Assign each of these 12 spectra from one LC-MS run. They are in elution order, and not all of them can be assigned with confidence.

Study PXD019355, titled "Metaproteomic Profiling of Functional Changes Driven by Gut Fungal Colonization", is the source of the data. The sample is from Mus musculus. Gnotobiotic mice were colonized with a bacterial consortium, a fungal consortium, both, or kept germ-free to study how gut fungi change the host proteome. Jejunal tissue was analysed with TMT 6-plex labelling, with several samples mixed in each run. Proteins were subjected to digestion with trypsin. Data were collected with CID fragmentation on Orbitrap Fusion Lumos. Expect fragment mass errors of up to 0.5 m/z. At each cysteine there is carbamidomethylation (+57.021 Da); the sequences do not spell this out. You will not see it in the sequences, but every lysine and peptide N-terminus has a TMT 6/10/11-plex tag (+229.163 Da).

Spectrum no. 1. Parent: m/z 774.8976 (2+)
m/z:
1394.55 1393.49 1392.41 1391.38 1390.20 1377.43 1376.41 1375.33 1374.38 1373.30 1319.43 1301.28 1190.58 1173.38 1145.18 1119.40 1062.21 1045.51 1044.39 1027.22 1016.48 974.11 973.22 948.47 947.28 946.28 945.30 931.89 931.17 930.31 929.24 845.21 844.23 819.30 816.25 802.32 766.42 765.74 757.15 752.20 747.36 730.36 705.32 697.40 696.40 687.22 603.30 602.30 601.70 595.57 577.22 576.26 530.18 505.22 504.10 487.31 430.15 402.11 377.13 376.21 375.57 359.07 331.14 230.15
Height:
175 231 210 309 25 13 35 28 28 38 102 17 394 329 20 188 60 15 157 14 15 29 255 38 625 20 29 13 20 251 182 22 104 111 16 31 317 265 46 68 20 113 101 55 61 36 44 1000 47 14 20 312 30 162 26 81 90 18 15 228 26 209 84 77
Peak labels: y1 +K at 376.21, y2 +E at 505.22, y3 +A at 576.26, y4 +E at 705.32, y5 +N at 819.30, y6 +Q at 947.28, y8 +GD at 1119.40, y9 +A at 1190.58, b1 +E at 359.07, b2 +A at 430.15, b4 +GD at 602.30, b5 +Q at 730.36, b6 +N at 844.23, b7 +E at 973.22, b8 +A at 1044.39, b9 +E at 1173.38, y4-H2O at 687.22, y5-NH3 at 802.32, y6-NH3 at 930.31, a1 at 331.14, a7 at 945.30, b3 or y2-H2O at 487.31, parent-H2O++ at 765.74, y1 isotope at 377.13, y3 isotope at 577.22, b4 isotope at 603.30, b6 isotope at 845.21, y6-NH3 isotope at 931.17, y6 isotope at 948.47, b7 isotope at 974.11, b8 isotope at 1045.51
Potential peptides: {"EAGDQNEAEK": "99%"}

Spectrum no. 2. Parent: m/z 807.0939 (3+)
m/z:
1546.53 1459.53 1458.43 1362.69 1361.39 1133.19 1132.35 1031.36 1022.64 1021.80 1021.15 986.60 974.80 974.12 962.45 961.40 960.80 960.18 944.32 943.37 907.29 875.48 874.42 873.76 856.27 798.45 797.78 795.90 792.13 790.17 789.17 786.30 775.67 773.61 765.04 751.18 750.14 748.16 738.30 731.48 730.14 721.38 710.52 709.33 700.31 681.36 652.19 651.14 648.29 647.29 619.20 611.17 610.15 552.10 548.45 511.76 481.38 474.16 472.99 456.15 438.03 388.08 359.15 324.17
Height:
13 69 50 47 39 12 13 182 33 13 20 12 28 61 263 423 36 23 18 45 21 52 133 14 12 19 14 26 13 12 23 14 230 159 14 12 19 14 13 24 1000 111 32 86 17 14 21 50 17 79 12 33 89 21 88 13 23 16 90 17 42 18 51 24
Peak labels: y3 +PSR at 359.15, y4 +N at 472.99, y5 +H at 610.15, y6 +V at 709.33, y8 +VV at 907.29, y13++ at 730.14, y14++ +S at 773.61, b4 at 548.45, b5 +V at 647.29, b7 +QV at 874.42, b8 +S at 961.40, b17++ at 974.12, b18++ +N at 1031.36, b8-H2O at 943.37, y4 isotope at 474.16, y5 isotope at 611.17, b5 isotope at 648.29, y6 isotope at 710.52, b7 isotope at 875.48, b8-H2O isotope at 944.32, b8 isotope at 962.45
Potential peptides: {"GFGGVQVSPPNENVVVHNPSR": "99%"}

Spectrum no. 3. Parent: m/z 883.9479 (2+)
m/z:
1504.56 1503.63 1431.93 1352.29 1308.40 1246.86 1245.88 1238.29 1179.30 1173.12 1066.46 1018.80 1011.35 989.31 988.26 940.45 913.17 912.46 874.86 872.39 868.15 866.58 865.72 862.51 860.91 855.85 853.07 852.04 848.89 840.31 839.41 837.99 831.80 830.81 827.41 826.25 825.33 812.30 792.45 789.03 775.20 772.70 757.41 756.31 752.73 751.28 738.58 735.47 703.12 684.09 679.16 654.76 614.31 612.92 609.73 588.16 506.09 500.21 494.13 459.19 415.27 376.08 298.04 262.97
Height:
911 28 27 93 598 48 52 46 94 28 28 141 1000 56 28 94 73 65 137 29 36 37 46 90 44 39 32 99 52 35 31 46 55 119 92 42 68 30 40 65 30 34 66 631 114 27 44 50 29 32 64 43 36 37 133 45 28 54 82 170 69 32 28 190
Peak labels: y2 +PF at 262.97, y4 +PV at 459.19, y5 +E at 588.16, y7 +PA at 756.31, y8 +A at 827.41, y13 at 1352.29, b2 +GQ at 415.27, b5 +PGD at 684.09, b6 +Q at 812.30, b7 +Q at 940.45, b8 +A at 1011.35, b10 +PA at 1179.30, b11 +E at 1308.40, b13 +PV at 1504.56, y10-NH3 at 1066.46, b3-H2O at 494.13, parent-H2O++ at 874.86, y7 isotope at 757.41
Potential peptides: {"GQPGDQQAPAEPVPF": "99%"}

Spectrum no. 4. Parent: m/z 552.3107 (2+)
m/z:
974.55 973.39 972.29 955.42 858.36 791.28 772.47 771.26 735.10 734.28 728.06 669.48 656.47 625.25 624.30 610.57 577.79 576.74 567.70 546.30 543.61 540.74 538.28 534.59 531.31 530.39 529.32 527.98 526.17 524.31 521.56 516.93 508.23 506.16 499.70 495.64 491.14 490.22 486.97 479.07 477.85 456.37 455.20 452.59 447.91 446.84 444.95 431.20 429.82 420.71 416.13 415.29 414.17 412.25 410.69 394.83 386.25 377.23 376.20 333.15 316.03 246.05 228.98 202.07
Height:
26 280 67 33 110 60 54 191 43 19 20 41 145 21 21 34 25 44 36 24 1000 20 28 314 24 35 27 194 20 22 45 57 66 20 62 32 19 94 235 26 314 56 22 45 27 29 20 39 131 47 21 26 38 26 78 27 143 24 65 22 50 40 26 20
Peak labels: y2 +NL at 246.05, y3 +S at 333.15, b2 +AL at 414.17, b4 +EL at 656.47, b5 +D at 771.26, b6 +S at 858.36, b7 +N at 972.29, y2-NH3 at 228.98, y3-NH3 at 316.03, b7-NH3 at 955.42, a2 at 386.25, parent-H2O++ at 543.61
Potential peptides: {"ALELDSNL": "99%"}

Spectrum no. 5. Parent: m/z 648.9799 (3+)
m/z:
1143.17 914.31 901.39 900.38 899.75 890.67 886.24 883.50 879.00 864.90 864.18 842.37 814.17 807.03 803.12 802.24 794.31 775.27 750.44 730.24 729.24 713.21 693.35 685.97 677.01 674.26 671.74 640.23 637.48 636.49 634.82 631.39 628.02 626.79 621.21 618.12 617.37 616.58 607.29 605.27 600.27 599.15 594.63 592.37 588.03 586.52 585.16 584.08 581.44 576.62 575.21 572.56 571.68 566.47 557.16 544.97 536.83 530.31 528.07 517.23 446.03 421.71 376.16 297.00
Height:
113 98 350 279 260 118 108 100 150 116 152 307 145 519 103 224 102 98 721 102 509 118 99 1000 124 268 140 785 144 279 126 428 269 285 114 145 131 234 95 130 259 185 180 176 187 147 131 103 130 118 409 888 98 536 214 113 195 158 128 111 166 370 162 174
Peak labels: y4 at 446.03, y5 +E at 575.21, y6 +V at 674.26, y7 +Q at 802.24, b3 +DPD at 557.16, b5 +TA at 729.24, b6 +I at 842.37, b6++ at 421.71, b8++ +DD at 536.83, b9++ +A at 572.56, b10++ +Q at 636.49, b11++ +V at 685.97, b12++ +E at 750.44, b13++ +L at 807.03, b15++ +DA at 900.38, b4-H2O at 640.23, b5 isotope at 730.24, y7 isotope at 803.12
Potential peptides: {"DPDTAIDDAQVELDAQ": "90%"}

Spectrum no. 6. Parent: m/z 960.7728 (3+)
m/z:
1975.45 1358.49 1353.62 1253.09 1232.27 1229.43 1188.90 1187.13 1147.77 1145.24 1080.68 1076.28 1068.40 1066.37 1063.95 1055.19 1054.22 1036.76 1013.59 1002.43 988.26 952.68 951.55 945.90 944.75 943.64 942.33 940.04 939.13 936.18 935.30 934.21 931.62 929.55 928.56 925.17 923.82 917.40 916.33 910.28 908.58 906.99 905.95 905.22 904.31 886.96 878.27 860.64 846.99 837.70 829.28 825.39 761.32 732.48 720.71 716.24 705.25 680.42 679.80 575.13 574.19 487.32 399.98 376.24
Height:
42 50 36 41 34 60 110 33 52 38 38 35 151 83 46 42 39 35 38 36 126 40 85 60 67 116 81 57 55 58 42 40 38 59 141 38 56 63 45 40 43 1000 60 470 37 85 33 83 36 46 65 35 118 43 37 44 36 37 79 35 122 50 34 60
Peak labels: y3 +PQR at 399.98, y8 at 905.22, y9 +Y at 1068.40, y11++ +QY at 680.42, b7 at 935.30, b8 +M at 1066.37, b9 +Y at 1229.43, b10 +E at 1358.49, b11++ +Y at 761.32, b12++ +Q at 825.39, b13++ +Y at 906.99, b14++ +Y at 988.26, b15++ +P at 1036.76, b21++ at 1353.62, b7-H2O at 917.40, y5 or b4 at 574.19
Potential peptides: {"DTGAPTYMYEYQYYPSFSSPQR": "99%"}

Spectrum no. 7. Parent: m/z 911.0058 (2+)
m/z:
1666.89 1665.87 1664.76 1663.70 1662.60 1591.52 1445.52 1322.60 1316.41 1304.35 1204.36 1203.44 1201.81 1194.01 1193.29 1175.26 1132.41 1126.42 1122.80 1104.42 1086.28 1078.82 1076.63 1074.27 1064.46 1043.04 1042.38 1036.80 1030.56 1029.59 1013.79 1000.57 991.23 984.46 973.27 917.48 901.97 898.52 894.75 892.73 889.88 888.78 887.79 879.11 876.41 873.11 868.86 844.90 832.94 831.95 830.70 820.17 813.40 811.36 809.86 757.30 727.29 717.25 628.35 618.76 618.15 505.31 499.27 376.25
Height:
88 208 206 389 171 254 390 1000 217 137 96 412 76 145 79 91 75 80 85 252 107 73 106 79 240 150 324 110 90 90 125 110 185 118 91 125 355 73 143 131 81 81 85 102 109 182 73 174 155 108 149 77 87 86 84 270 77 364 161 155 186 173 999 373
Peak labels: y1 +K at 376.25, y2 +E at 505.31, y3 +L at 618.15, y4 +V at 717.25, y6 +SI at 917.48, y7 +F at 1064.46, y9 +EE at 1322.60, b3 +PGD at 499.27, b4 +E at 628.35, b5 +E at 757.30, b7 +FS at 991.23, b8 +I at 1104.42, b9 +V at 1203.44, b10 +L at 1316.41, b11 +E at 1445.52, y5-NH3 at 813.40, b7-H2O at 973.27, b8-H2O at 1086.28, parent-H2O++ at 901.97, b9 isotope at 1204.36
Potential peptides: {"PGDEEFSIVLEK": "99%"}

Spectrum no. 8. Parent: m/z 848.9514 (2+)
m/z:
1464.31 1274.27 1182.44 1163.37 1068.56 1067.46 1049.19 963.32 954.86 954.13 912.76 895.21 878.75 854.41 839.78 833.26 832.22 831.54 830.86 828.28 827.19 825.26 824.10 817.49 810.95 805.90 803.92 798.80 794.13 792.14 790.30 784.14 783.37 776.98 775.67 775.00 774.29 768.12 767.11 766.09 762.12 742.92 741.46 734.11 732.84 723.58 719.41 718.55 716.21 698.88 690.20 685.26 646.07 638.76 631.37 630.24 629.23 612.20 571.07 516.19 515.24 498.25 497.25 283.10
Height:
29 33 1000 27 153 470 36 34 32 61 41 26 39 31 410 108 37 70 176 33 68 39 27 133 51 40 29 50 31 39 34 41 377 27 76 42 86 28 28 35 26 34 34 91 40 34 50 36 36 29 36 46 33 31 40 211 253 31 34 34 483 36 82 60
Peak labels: y5 at 515.24, b4 at 629.23, b8 at 1067.46, b9 +D at 1182.44, y5-H2O at 497.25, parent-H2O++ at 839.78, y5 isotope at 516.19
Potential peptides: {"VNGEPLDLDPGQTL": "90%"}

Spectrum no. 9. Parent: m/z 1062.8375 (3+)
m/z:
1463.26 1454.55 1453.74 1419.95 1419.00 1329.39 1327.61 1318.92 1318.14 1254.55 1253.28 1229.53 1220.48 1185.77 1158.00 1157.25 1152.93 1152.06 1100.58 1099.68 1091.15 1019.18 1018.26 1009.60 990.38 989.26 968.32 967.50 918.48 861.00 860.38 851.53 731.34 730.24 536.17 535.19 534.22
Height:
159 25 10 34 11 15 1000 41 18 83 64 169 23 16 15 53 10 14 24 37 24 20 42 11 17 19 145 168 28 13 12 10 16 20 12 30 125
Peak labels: y5 at 534.22, y7 +PV at 730.24, y12 at 1253.28, b15++ at 967.50, b16++ +T at 1018.26, b17++ +Y at 1099.68, b18++ +D at 1157.25, b20++ +GS at 1229.53, b22++ +PV at 1327.61, y5 isotope at 535.19
Potential peptides: {"VEYTPYEEGVHSVDVTYDGSPVPSSPF": "90%"}

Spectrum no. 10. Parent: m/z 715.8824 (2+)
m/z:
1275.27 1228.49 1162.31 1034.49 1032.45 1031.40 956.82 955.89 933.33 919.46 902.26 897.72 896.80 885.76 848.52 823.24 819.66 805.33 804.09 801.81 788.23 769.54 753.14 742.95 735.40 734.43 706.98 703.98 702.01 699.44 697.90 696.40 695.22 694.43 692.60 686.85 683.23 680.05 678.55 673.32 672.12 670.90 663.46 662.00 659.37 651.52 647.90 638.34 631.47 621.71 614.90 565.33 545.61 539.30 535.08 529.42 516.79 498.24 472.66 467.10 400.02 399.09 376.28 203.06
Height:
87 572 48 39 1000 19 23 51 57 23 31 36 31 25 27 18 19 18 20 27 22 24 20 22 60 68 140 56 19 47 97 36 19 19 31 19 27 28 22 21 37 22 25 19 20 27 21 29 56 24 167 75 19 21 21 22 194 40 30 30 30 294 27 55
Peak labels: y2 +PS at 203.06, y4 +PV at 399.09, y5 +V at 498.24, b6 at 933.33, b7 +V at 1032.45, b9 +PV at 1228.49, parent-H2O++ at 706.98, y4 isotope at 400.02
Potential peptides: {"IEAMQMVPVPS": "70%"}

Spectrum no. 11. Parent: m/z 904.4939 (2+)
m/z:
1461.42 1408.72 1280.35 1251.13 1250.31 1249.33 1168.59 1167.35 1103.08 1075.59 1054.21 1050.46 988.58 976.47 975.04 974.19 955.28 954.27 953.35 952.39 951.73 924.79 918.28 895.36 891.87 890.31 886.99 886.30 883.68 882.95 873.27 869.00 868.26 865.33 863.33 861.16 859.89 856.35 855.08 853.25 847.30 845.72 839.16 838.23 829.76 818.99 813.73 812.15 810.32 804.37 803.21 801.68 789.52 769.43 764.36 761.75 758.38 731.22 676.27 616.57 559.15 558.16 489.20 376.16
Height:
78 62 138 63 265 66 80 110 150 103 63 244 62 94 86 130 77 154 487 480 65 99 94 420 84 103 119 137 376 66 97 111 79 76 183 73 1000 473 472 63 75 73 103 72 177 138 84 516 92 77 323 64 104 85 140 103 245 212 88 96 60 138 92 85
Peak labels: y8 at 758.38, y9 +C at 918.28, y13 at 1408.72, b4 at 676.27, b5 +L at 789.52, b6 +T at 890.31, b7 +C at 1050.46, parent-H2O++ at 895.36
Potential peptides: {"LGYILTCPSNLGTGL": "55%"}

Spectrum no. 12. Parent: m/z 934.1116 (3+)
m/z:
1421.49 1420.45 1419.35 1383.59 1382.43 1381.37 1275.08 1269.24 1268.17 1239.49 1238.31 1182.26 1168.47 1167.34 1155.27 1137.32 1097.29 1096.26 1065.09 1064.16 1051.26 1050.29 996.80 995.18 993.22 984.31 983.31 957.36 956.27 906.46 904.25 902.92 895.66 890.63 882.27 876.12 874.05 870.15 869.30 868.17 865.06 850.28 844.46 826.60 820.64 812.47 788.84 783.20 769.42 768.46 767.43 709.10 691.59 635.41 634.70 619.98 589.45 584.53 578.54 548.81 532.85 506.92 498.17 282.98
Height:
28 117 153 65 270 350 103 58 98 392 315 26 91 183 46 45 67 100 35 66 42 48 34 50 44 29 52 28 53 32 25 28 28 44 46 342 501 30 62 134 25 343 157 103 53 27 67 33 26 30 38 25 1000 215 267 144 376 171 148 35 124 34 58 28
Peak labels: y7 at 783.20, y9 +PL at 993.22, y10 +G at 1050.29, y14 at 1419.35, b5 at 882.27, b6 +L at 995.18, b7 +C at 1155.27, b8 +L at 1268.17, b8++ at 634.70, b9 +L at 1381.37, b13++ at 876.12, b14++ +G at 904.25, b19++ at 1182.26, b20++ +L at 1239.49, b21++ +A at 1275.08, b8 isotope at 1269.24, b9 isotope at 1382.43, y14 isotope at 1420.45
Potential peptides: {"DCVYDLCLLPGQSGPLCDALAAY": "90%"}